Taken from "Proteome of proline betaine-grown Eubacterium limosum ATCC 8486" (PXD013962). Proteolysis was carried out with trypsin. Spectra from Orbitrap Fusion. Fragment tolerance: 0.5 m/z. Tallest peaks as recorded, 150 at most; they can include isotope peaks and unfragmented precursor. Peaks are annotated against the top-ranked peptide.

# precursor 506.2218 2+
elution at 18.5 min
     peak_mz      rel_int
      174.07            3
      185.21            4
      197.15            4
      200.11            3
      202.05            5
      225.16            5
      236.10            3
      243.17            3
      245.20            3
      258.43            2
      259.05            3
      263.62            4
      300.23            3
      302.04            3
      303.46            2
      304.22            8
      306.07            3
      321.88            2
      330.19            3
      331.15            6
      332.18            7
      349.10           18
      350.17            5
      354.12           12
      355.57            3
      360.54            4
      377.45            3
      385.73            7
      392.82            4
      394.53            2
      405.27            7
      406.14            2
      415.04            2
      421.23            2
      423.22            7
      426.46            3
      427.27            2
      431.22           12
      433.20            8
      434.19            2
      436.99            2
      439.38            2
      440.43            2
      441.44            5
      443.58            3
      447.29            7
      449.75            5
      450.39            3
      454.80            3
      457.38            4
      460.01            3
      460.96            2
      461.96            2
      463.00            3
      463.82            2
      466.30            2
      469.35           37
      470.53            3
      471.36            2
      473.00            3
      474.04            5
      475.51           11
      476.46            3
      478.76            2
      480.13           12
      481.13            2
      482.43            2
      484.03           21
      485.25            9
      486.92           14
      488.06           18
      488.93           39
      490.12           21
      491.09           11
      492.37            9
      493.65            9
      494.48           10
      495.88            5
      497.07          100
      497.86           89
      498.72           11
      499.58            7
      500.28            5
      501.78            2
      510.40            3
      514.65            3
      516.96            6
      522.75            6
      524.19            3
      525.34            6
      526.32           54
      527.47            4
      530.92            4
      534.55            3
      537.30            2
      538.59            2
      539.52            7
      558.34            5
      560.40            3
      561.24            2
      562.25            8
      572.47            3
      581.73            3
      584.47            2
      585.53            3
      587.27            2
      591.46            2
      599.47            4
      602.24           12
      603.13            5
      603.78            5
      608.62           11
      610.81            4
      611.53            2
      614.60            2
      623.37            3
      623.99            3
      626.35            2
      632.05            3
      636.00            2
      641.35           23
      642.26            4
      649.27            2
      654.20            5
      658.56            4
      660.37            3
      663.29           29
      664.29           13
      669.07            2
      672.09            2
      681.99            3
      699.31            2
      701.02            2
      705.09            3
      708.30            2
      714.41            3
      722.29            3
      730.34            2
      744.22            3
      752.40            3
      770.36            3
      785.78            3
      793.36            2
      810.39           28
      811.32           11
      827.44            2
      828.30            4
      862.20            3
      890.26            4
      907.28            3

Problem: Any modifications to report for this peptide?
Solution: Modifications to report: none.

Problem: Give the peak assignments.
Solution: {"304.22": "y(2) +ER", "663.29": "y(5) +TEE", "810.39": "y(6) +F", "202.05": "b(2) +NS", "349.10": "b(3) +F", "708.30": "b(6) +TEE", "331.15": "b(3)-H2O", "174.07": "a(2)", "497.07": "precursor-H2O(2+)", "350.17": "b(3) M+1", "664.29": "y(5) M+1", "811.32": "y(6) M+1"}

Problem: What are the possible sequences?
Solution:
* NSFTEEER, 95%